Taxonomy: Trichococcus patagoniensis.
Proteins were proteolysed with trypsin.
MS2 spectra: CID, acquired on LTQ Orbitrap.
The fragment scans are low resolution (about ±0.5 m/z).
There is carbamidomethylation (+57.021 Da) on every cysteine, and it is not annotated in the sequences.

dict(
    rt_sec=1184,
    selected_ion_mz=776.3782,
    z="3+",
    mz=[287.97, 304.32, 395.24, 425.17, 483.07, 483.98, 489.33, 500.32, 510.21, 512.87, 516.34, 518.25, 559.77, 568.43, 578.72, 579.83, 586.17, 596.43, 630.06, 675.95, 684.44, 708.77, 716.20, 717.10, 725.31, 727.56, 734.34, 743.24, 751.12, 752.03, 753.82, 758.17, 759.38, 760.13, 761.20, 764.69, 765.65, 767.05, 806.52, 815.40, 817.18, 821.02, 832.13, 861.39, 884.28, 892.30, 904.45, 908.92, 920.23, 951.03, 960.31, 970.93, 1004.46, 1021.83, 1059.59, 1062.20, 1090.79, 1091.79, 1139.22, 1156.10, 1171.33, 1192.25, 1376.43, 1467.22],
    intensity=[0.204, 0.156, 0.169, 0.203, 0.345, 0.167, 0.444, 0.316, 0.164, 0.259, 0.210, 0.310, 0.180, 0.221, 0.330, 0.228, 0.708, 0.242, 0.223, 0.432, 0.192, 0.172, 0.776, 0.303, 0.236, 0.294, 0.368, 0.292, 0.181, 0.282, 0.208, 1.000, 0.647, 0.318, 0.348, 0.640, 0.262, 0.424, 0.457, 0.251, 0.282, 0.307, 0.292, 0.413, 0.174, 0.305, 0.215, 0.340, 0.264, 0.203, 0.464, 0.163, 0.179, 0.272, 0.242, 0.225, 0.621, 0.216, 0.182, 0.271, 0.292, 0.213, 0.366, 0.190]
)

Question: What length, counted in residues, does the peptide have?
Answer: The peptide is 21 residues long.

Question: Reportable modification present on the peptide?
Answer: Yes, list oxidation on M1.

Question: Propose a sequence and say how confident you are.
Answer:
#1 M[+15.9949]KQNPTPADGDPVVTEQDIQK - 0.99

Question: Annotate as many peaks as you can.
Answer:
mz,ion
758.17,y14^2+
716.20,b6
586.17,b11^2+
1090.79,b20^2+ or y20^2+
960.31,y8
806.52,y15^2+
861.39,y7
734.34,b14^2+
578.72,y10^2+
500.32,b9^2+
518.25,b4
717.10,b6 13C
727.56,y20^3+
743.24,y6-NH3
1171.33,b11
1059.59,y9
684.44,b13^2+
884.28,b8
970.93,b18^2+